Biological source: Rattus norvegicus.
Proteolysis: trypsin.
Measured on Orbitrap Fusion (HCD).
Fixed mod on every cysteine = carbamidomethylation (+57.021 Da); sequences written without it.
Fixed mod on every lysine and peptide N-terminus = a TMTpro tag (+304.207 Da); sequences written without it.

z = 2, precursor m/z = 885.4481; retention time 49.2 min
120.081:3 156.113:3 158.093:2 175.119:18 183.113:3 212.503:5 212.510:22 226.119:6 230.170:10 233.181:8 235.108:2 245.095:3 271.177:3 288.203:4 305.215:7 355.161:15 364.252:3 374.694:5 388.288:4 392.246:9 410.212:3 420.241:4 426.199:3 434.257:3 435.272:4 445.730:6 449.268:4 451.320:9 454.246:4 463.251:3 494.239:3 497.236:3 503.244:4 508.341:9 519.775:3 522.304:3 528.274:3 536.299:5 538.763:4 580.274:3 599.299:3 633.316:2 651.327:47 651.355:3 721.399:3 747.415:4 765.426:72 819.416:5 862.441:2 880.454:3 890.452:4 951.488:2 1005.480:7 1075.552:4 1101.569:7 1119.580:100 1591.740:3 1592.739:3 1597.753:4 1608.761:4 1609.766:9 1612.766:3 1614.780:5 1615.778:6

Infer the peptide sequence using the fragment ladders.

At charge 2+, a precursor m/z of 885.4481 gives a neutral mass of 1768.882 Da.

y ladder, read from the C-terminal end, beginning with water plus a proton (19.018):
y1 175.119: +156.101 = R
y2 288.203: +113.084 = L/I
y3 435.272: +147.069 = F
y4 522.304: +87.032 = S
y? 765.426: +243.122 = a gap (could be R + S, in either order)
y? 880.454: +115.028 = D
y? 951.488: +71.034 = A
y? 1119.580: +168.092 = a gap (could be A + P, in either order)
Step from the last y ion to MH+: 650.31 = a gap (could be C(+57.02) + W, after taking off the terminal +304.21, in either order)

The b ladder begins at 1.007 (a proton) and is read from the N-terminus:
b1 392.246: +391.239 = S with the terminal +304.21
b2 449.268: +57.022 = G
b3 536.299: +87.031 = S
b4 651.327: +115.028 = D
b6 819.416: +168.089 = a gap (could be A + P, in either order)
b7 890.452: +71.036 = A
b8 1005.480: +115.028 = D

These singly charged ions give only part of the sequence: SGSD{168.089}AD{243.122}SFLR. L stands for leucine or isoleucine, which have the same mass.

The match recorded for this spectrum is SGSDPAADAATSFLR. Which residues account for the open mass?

The gap of 168.089 is PA, calculated 168.090.
The gap of 243.122 is AAT, calculated 243.122.
Calculated mass 1768.892 Da; observed 1768.882 Da.

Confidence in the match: highly likely
Ion assignments: immonium F = 120.081, y_1-NH3 = 158.093, y_1 = 175.119, SF internal = 235.108, y_2-NH3 = 271.177, y_2 = 288.203, tag ion = 305.215, DPAA internal = 355.161, a_1 = 364.252, b_1 = 392.246, PAADA internal = 426.199, y_3 = 435.272, b_2 = 449.268, PAADAA internal = 497.236, y_4 = 522.304, b_3 = 536.299, b_4-H2O = 633.316, b_4 = 651.327, y_7-H2O = 747.415, y_7 = 765.426, b_6 = 819.416, y_8-H2O = 862.441, y_8 = 880.454, b_7 = 890.452, y_9 = 951.488, b_8 = 1005.480, y_11-H2O = 1101.569, y_11 = 1119.580